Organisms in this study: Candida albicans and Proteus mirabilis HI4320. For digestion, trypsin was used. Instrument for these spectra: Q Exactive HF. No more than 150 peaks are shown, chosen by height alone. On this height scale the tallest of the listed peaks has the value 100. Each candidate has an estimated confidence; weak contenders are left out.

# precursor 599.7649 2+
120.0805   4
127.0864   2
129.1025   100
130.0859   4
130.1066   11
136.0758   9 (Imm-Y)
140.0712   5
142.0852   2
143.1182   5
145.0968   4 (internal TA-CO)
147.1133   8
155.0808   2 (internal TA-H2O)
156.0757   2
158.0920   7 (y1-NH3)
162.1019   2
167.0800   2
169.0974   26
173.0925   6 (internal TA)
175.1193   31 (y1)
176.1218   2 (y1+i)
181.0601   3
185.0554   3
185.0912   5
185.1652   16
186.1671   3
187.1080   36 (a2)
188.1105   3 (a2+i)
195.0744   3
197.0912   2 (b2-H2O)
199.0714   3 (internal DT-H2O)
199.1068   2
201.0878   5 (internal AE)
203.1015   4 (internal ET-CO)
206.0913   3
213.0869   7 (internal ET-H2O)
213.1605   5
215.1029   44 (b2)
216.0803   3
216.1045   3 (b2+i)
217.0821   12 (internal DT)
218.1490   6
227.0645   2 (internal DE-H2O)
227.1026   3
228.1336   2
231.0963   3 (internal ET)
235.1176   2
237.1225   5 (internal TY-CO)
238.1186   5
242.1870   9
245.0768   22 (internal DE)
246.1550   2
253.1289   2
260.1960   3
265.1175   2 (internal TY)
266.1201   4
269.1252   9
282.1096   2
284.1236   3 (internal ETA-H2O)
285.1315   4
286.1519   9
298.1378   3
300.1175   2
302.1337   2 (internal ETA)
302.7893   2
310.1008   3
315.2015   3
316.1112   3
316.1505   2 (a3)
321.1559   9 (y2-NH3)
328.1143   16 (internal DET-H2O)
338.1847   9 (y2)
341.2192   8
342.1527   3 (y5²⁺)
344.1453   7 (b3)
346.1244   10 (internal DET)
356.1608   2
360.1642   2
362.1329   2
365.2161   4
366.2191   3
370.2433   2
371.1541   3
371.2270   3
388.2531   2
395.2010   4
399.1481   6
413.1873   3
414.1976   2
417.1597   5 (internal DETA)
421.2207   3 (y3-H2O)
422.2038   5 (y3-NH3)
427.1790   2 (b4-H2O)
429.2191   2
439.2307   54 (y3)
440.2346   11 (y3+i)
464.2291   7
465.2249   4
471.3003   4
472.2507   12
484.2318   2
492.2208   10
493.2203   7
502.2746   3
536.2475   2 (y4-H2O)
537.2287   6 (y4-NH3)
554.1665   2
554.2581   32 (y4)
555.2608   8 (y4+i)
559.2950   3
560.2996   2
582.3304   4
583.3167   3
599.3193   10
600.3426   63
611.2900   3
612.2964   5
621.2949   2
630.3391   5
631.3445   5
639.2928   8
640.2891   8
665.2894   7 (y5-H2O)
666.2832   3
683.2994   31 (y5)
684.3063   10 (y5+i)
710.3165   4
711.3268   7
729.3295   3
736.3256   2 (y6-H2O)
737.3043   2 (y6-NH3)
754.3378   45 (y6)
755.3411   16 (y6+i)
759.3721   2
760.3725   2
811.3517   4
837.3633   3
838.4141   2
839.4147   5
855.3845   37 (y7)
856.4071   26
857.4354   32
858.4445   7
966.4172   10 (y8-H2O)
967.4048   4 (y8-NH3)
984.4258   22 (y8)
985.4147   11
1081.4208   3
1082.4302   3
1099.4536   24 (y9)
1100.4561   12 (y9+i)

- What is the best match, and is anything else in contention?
  1. VDETAEDTYR | high, 99%
Probable second peptide in the scan: VLKPEAGHFAK, 2+, precursor 598.84. Ions: y1 147.1133, b2 213.1605, y2 218.1490, y3 365.2161, y4 502.2746, y5 559.2950, y6 630.3391